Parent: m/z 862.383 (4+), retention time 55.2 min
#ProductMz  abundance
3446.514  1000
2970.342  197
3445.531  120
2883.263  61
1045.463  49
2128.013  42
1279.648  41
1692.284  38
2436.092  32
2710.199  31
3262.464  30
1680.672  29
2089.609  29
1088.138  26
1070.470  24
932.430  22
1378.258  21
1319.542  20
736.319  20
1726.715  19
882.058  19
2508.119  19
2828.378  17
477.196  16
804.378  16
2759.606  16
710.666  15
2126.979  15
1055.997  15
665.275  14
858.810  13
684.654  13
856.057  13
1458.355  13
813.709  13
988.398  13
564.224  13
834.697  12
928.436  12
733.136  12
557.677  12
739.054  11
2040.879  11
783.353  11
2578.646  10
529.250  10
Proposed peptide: SPEYSTAM(+15.99)GAGGGHPEAFESSTPLHQAEDSQVR - 0.90
Modifications: oxidation on M8
Matched intensity: 71%
Backbone bonds with an ion: 10 of 32
From protein: Alpha-2-macroglobulin-like protein 1 (A2ML1, A8K2U0)
Residues: 698-730
Organism: Homo sapiens
Neutral mass: 3445.503 Da
Stretches of unproven order: S1-P2, E3-Y4, M8-A10, G11-H14, P15-T22, P23-H25, A27-R33
Peak annotations: 804.378 y7, 932.430 y8, 1279.648 y11, 2128.013 y19, 2436.092 y23, 2883.263 y28, 2970.342 y29, 3262.464 y31, 1088.138 y31^3, 477.196 b4, 564.224 b5, 665.275 b6, 736.319 b7, 1319.542 b14, 1055.997 y19-17^2, 3446.514 parent

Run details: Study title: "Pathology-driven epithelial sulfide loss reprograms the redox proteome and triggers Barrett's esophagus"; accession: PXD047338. The sample was obtained from Homo sapiens. Experimental condition: material: esophageal biopsy. Digestion was done with trypsin. The instrument in this experiment was timsTOF Pro 2.